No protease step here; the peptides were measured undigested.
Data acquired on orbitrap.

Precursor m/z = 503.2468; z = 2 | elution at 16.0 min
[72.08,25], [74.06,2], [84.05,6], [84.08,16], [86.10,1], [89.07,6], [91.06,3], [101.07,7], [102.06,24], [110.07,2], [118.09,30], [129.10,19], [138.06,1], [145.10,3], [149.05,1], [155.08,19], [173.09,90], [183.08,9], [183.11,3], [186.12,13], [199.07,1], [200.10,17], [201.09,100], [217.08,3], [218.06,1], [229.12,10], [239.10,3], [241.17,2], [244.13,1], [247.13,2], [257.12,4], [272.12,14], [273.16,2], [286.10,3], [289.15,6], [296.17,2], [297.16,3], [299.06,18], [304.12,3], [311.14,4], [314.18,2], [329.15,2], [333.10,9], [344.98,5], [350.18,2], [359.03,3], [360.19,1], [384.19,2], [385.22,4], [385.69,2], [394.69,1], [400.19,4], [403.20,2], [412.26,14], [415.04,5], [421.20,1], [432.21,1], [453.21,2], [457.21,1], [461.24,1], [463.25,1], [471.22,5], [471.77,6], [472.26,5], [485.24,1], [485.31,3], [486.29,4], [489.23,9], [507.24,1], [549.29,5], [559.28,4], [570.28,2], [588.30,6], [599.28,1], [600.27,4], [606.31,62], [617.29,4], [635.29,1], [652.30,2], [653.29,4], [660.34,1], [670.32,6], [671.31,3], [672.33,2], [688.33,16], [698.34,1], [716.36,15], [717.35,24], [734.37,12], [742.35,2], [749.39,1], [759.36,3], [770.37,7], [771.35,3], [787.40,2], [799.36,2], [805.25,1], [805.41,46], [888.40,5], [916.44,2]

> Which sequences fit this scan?
AEAQGKSSEV, 99%

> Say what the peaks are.
118.09 = y1 +V; 247.13 = y2 +E; 421.20 = y4 +SS; 549.29 = y5 +K; 606.31 = y6 +G; 734.37 = y7 +Q; 805.41 = y8 +A; 403.20 = y8²⁺; 201.09 = b2 +AE; 272.12 = b3 +A; 400.19 = b4 +Q; 457.21 = b5 +G; 672.33 = b7 +KS; 759.36 = b8 +S; 888.40 = b9 +E; 229.12 = y2-H2O; 588.30 = y6-H2O; 716.36 = y7-H2O; 717.35 = y7-NH3; 787.40 = y8-H2O; 394.69 = y8-NH3²⁺; 916.44 = y9-H2O; 183.08 = b2-H2O; 742.35 = b8-NH3; 173.09 = a2; 244.13 = a3; 186.12 = GK internal; 199.07 = SE-H2O internal; 200.10 = AQ internal; 217.08 = SE internal; 257.12 = AQG internal; 273.16 = GKS internal; 286.10 = SSE-H2O internal; 304.12 = SSE internal; 311.14 = EAQ-H2O internal; 314.18 = QGK internal; 329.15 = EAQ internal; 360.19 = GKSS internal; 385.22 = AQGK internal; 432.21 = KSSE internal; 72.08 = immonium V; 84.05 = immonium E-H2O; 84.08 = immonium K-NH3; 101.07 = immonium Q; 102.06 = immonium E

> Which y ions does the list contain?
y1, y2, y4, y5, y6, y7 and y8.

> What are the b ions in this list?
b2, b3, b4, b5, b7, b8 and b9.

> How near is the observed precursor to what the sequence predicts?
Referenced to the computed m/z of 503.2460, the error is +1.6 ppm.